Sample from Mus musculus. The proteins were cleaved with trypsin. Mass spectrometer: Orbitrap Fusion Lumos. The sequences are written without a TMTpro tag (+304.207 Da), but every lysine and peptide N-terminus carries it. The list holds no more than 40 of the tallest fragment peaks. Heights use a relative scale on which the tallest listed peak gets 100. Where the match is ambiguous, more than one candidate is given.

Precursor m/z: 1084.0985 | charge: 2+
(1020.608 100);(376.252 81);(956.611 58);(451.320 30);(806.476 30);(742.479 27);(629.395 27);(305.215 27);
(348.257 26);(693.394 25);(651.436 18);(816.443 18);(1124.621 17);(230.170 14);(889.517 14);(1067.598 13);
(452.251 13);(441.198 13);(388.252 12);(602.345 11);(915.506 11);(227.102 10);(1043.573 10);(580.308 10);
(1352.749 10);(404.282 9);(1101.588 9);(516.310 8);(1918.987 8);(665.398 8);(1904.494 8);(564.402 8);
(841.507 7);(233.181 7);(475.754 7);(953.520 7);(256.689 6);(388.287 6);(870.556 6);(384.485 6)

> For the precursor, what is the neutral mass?
That works out to 2166.182 Da: (m/z − 1.00728) × 2.

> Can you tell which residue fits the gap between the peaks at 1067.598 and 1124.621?
The observed gap, 57.023, agrees with the residue mass of glycine (G), 57.021.

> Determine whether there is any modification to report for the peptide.
Yes. To be listed: oxidation to kynurenine on W11.

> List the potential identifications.
APEVDVQGPEW(+3.99)SLK
Match confidence: 90%

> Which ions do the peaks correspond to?
305.215 cleaved tag | 348.257 a1 | 376.252 b1 | 441.198 int(PEVD) | 451.320 y1 | 564.402 y2 | 602.345 b3 | 651.436 y3 | 816.443 b5 | 841.507 y4 | 915.506 b6 | 953.520 y5-NH3 | 1043.573 b7 | 1067.598 y6 | 1124.621 y7

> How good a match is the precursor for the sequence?
Expected m/z 1084.0982; deviation +0.3 ppm.

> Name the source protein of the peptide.
AHNAK nucleoprotein (Ahnak, E9Q616), residues 1111 to 1124.